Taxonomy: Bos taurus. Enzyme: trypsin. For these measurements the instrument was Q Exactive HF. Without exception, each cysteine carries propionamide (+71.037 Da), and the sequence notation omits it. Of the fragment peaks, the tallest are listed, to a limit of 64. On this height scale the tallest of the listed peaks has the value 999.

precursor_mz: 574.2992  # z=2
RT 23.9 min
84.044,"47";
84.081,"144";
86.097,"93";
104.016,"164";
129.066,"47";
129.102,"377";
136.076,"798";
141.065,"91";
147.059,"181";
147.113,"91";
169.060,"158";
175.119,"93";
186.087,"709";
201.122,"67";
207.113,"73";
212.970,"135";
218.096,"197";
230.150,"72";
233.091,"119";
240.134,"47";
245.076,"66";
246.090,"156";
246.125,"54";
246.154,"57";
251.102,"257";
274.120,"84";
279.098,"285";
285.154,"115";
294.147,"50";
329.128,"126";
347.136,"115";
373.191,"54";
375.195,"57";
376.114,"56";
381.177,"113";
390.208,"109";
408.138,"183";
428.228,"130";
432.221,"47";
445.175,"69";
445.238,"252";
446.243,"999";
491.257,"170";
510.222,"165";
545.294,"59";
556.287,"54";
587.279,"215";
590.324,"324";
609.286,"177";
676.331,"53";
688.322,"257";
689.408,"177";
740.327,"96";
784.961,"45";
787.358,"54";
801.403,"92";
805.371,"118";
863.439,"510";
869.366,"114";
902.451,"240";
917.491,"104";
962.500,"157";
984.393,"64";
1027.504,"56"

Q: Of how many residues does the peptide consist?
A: 11 residues.

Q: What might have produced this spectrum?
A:
* GQVCVVTGASR | 0.99

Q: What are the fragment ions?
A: 175.119: y1; 390.208: y4; 491.257: y5; 590.324: y6; 863.439: y8; 432.221: y8^2+; 962.500: y9; 186.087: b2; 285.154: b3; 169.060: b2-17; 373.191: VCV internal; 84.044: imm(Q-17)
Likely also present: YDEMVESM[+15.9949]K, charge 2, m/z 574.23; its peaks: 147.113: y1; 279.098: b2; 294.147: y2; 381.177: y3; 408.138: b3; 510.222: y4; 609.286: y5; 740.327: y6; 869.366: y7; 984.393: y8